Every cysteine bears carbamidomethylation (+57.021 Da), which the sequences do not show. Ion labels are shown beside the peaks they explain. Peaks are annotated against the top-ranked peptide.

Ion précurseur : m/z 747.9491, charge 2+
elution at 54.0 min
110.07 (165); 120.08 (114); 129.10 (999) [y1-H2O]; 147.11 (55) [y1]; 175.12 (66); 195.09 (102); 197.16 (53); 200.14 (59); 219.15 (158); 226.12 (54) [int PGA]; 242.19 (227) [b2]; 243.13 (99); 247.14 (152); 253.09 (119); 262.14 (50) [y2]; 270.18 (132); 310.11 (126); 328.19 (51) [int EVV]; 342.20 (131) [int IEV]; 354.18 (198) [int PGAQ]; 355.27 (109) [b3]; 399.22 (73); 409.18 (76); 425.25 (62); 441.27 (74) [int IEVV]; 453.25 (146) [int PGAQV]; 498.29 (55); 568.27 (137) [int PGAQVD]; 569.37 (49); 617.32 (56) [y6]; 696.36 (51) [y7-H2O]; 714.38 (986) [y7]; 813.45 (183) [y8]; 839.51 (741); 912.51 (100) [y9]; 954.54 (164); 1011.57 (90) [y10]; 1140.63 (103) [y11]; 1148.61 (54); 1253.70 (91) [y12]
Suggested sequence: IKIEVVVPGAQVDK (99%)
Modified residues: none
Molecular formula: C68H119N17O20
Calculated mass: 1493.8817 Da
Bond coverage: 9 of 13
Neutral mass: 1493.884 Da
Residues whose order the peaks leave open: I1-K2, G9-V12

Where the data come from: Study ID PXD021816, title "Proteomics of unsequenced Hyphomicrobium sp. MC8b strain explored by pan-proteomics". The sample is from Hyphomicrobium sp. MC8b. Conditions of this sample: strain: MC8b; material: cells; medium: mineral minimal medium; time: exponential phase; genome: PRJEB40967. The sample was digested using trypsin. The experiment used Q Exactive HF as its mass spectrometer.